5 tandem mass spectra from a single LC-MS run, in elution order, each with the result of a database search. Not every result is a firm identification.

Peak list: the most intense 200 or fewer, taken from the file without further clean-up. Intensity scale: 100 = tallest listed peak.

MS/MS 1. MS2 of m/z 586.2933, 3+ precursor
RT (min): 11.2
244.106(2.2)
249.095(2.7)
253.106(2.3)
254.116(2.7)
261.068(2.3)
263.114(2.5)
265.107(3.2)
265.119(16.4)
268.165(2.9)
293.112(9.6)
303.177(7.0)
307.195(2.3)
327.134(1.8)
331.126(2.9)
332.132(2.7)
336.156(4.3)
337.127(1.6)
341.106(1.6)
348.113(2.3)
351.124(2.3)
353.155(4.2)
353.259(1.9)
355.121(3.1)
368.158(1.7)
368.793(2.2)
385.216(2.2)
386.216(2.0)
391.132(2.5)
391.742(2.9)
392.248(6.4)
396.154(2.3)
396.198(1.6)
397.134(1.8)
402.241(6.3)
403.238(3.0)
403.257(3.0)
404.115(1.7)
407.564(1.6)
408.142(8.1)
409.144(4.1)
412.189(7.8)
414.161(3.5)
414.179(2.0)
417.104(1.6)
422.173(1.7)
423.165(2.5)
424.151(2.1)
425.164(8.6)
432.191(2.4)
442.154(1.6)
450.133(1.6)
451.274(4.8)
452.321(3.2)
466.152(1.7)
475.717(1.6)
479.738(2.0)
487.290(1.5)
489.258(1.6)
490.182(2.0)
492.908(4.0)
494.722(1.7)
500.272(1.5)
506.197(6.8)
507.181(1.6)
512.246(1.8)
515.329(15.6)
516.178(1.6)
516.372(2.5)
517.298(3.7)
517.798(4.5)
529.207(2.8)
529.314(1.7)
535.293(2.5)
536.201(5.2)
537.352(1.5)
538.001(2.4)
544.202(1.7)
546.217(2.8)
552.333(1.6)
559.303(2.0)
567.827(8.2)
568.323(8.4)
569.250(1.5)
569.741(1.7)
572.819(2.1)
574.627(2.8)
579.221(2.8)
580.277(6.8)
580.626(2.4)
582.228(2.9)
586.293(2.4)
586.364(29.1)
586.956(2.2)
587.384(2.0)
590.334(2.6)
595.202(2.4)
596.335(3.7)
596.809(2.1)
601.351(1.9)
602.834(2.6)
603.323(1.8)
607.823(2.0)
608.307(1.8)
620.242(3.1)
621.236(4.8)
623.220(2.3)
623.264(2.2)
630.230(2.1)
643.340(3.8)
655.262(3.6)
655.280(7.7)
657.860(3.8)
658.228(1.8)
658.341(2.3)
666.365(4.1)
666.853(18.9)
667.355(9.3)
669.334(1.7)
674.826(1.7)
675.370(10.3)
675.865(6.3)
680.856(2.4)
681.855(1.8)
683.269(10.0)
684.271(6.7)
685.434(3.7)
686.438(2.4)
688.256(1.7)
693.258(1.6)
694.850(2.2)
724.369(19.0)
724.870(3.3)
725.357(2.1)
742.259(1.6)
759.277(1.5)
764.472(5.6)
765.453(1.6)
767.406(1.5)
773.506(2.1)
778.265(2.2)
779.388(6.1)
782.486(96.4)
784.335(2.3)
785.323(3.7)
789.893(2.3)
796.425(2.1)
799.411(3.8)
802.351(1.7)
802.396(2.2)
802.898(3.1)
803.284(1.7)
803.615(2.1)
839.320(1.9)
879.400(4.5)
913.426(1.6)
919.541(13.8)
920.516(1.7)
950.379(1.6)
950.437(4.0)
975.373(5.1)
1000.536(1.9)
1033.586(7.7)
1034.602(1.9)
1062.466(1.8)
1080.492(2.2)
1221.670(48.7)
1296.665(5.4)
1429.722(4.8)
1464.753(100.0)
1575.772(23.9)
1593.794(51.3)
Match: YEDQSTNHPVAIVGAR
Certainty: 99%
Lower-ranked matches: none found
Molecular formula: C75H117N23O26 | Backbone bonds with an ion: 12 of 15 | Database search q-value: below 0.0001 | Species: Saccharomyces cerevisiae | Observed mass: 1755.858 Da
Assigned peaks: 265.119 (a2) | 268.165 (int. PVA) | 293.112 (b2) | 303.177 (y3) | 331.126 (int. DQS) | 353.155 (int. TNH) | 385.216 (y4-NH3) | 391.742 (y8²⁺) | 402.241 (y4) | 408.142 (b3) | 409.144 (b3 M+1) | 515.329 (y5) | 517.298 (y10²⁺) | 517.798 (y10²⁺ M+1) | 536.201 (b4) | 559.303 (y11-NH3²⁺) | 567.827 (y11²⁺) | 568.323 (y11²⁺ M+1) | 586.293 (parent³⁺) | 602.834 (y12-NH3²⁺) | 623.220 (b5) | 666.365 (y13-H2O²⁺) | 666.853 (y13-NH3²⁺) | 667.355 (y13-NH3²⁺ M+1) | 675.370 (y13²⁺) | 685.434 (y7) | 686.438 (y7 M+1) | 724.369 (y14-NH3²⁺) | 724.870 (y14-NH3²⁺ M+1) | 765.453 (y8-NH3) | 782.486 (y8) | 919.541 (y9) | 975.373 (b8) | 1033.586 (y10) | 1221.670 (y12) | 1464.753 (y14) | 1575.772 (y15-H2O) | 1593.794 (y15)

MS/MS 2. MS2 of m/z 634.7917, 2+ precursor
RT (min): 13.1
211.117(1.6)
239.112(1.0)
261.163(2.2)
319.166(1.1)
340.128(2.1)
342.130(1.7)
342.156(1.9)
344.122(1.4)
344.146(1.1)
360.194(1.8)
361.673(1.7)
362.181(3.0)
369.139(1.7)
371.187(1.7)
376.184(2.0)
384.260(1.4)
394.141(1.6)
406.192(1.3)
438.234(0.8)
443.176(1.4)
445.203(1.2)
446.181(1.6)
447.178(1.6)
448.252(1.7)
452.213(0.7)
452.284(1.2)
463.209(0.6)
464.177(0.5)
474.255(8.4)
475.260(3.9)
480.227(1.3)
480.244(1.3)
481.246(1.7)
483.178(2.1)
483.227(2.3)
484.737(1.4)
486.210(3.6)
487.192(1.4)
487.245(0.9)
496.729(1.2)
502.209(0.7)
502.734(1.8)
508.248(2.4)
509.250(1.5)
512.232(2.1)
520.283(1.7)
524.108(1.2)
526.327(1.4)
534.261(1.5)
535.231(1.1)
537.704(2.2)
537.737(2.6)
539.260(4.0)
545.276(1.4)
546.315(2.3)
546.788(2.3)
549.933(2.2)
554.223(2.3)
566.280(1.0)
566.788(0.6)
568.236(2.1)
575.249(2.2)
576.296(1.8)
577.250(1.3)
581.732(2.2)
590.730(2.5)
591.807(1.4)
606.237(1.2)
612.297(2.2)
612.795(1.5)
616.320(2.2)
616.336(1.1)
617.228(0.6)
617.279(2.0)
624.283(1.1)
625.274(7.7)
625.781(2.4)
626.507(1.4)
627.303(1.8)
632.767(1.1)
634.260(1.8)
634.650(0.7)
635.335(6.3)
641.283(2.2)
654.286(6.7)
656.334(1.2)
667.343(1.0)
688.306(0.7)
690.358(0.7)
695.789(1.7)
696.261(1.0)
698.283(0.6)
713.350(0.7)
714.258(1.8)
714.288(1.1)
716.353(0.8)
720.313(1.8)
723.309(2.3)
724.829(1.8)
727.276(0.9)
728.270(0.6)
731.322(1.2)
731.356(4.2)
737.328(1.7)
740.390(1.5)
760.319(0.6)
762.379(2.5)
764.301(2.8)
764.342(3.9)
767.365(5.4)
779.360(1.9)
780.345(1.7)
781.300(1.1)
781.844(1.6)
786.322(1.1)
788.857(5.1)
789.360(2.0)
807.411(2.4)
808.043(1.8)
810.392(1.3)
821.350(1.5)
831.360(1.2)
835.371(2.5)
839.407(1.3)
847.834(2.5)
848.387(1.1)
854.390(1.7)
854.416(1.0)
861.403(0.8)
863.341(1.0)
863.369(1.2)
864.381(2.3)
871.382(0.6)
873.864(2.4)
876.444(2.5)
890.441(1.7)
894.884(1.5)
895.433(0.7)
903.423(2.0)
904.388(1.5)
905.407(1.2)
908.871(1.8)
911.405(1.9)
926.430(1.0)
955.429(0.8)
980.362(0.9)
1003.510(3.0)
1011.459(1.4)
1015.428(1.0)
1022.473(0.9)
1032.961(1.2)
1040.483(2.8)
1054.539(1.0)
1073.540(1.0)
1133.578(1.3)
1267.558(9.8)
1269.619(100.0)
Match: DIDASLDYNSR
Certainty: 90%
Lower-ranked matches: none found
Molecular formula: C52H81N15O22 | Backbone bonds with an ion: 6 of 10 | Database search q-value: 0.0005 | Species: Saccharomyces cerevisiae | Observed mass: 1267.569 Da
Assigned peaks: 344.146 (b3) | 502.209 (b5) | 512.232 (y9-NH3²⁺) | 539.260 (y4) | 654.286 (y5) | 767.365 (y6) | 854.390 (y7) | 1022.473 (y9-H2O) | 1040.483 (y9)

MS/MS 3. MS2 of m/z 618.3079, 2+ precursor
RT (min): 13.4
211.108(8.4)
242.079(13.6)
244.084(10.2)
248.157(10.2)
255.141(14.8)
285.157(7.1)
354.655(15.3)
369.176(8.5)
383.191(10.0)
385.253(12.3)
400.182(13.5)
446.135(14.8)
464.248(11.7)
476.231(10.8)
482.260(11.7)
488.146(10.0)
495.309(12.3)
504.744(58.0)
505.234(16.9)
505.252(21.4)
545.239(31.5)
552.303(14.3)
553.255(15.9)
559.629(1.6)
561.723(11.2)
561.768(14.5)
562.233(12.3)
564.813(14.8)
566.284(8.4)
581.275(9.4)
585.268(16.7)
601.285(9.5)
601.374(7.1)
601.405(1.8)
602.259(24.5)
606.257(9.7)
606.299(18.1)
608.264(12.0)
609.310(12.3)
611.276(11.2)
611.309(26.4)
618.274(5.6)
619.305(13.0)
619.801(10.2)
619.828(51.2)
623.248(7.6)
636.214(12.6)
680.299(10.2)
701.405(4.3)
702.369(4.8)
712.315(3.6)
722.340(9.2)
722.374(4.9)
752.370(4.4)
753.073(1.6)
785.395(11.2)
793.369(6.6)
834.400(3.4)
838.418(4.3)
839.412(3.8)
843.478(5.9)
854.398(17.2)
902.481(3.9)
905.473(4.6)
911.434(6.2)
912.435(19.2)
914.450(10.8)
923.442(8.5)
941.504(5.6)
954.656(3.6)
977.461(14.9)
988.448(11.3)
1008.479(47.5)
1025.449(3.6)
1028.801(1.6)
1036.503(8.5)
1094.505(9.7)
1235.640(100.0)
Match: LNPGDGAFYGPK
Certainty: 90%
Lower-ranked matches: none found
Molecular formula: C57H82N14O17 | Backbone bonds with an ion: 6 of 11 | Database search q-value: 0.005 | Species: Saccharomyces cerevisiae | Observed mass: 1234.601 Da
Assigned peaks: 211.108 (b2-NH3) | 464.248 (y4) | 504.744 (y10²⁺) | 545.239 (int. PGDGAF) | 553.255 (y11-NH3²⁺) | 561.768 (y11²⁺) | 608.264 (b7-NH3) | 609.310 (parent-H2O²⁺) | 611.309 (y5) | 722.340 (y7-NH3) | 854.398 (y8) | 911.434 (y9) | 1008.479 (y10)

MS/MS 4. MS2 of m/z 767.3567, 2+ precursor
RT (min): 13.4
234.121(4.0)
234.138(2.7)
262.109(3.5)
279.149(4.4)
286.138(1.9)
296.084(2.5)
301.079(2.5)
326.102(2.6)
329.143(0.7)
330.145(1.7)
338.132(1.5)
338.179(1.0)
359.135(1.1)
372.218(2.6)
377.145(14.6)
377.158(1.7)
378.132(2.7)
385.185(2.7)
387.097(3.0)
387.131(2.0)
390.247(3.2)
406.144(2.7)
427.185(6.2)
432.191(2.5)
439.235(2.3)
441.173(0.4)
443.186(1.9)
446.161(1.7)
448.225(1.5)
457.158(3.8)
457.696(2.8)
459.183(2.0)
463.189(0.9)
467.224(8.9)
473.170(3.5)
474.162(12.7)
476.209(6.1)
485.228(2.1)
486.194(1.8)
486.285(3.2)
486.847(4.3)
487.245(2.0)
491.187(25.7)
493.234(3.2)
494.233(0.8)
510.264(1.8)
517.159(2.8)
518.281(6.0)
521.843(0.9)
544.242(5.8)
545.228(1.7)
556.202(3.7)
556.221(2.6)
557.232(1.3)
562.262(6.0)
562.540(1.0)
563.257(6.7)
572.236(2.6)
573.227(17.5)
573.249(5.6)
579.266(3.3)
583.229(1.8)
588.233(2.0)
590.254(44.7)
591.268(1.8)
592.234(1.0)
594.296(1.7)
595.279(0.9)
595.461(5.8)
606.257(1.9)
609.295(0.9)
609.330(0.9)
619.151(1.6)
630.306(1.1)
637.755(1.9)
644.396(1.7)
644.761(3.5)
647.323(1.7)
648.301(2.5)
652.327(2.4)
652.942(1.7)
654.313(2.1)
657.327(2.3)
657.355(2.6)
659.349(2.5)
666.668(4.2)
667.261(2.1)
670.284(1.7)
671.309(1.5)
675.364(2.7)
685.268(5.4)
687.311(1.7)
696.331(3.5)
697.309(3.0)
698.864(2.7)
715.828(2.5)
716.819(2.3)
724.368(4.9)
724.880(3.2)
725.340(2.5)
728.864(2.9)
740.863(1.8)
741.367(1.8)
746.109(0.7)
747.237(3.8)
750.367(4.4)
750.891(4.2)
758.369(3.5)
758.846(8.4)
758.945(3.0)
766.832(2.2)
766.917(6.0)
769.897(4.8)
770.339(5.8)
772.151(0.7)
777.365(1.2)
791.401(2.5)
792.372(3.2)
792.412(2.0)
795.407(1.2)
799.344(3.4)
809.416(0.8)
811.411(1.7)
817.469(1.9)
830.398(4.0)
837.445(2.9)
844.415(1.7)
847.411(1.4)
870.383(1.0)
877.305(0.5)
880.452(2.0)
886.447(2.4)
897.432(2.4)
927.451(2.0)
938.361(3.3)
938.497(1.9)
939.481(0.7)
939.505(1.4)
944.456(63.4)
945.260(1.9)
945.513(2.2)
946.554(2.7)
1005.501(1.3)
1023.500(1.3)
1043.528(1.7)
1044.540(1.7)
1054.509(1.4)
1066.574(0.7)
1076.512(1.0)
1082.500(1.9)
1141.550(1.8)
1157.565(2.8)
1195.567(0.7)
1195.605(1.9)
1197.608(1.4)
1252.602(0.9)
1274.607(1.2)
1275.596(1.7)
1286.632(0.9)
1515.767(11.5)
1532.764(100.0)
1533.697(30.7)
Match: NFDNVPAEEEEIK
Certainty: 90%
Lower-ranked matches: none found
Molecular formula: C66H100N16O26 | Backbone bonds with an ion: 6 of 12 | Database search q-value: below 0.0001 | Species: Saccharomyces cerevisiae | Observed mass: 1532.699 Da
Assigned peaks: 234.121 (a2) | 329.143 (int. DNV) | 359.135 (b3-H2O) | 377.145 (b3) | 463.189 (a4) | 474.162 (b4-NH3) | 491.187 (b4) | 518.281 (y4) | 556.221 (int. PAEEE) | 562.262 (a5) | 573.227 (b5-NH3) | 590.254 (b5) | 647.323 (y5) | 670.284 (b6-NH3) | 685.268 (int. PAEEEE) | 687.311 (b6) | 758.846 (parent-NH3²⁺) | 944.456 (y8) | 1043.528 (y9) | 1044.540 (y9 M+1) | 1157.565 (y10) | 1533.697 (parent)

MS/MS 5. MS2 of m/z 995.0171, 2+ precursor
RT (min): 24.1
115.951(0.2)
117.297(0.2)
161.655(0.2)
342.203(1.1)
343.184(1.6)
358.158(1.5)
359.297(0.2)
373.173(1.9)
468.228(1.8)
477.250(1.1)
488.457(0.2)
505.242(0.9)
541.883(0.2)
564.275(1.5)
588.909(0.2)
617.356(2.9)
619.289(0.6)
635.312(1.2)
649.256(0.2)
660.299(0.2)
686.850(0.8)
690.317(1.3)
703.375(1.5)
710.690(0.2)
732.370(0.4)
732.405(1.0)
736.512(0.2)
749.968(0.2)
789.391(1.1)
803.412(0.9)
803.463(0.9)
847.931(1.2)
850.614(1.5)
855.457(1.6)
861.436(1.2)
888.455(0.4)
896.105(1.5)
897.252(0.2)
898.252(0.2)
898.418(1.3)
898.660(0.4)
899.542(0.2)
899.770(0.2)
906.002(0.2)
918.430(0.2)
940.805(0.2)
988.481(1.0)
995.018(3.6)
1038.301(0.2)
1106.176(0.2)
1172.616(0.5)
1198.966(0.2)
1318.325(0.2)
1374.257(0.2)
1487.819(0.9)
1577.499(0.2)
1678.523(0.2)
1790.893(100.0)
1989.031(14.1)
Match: VVPPFYNAIQQDLLDEK
Certainty: 60%
Lower-ranked matches: none found
Observed mass: 1988.020 Da
Assigned peaks: 342.203 (int. DLL) | 358.158 (int. LDE) | 373.173 (y3-H2O) | 505.242 (int. PPFY) | 617.356 (y5) | 619.289 (int. PPFYN) | 635.312 (y11-NH3²⁺) | 703.375 (b6) | 732.370 (y6) | 888.455 (b8) | 988.481 (y8) | 995.018 (parent²⁺) | 1172.616 (y10) | 1790.893 (y15) | 1989.031 (parent)

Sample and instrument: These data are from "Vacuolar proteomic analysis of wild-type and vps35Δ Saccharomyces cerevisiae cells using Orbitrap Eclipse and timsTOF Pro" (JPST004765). The sample originates from Saccharomyces cerevisiae. The sample: strain: BY4741; material: isolated vacuoles; genotype: wild type; time: stationary phase. Proteolysis: trypsin.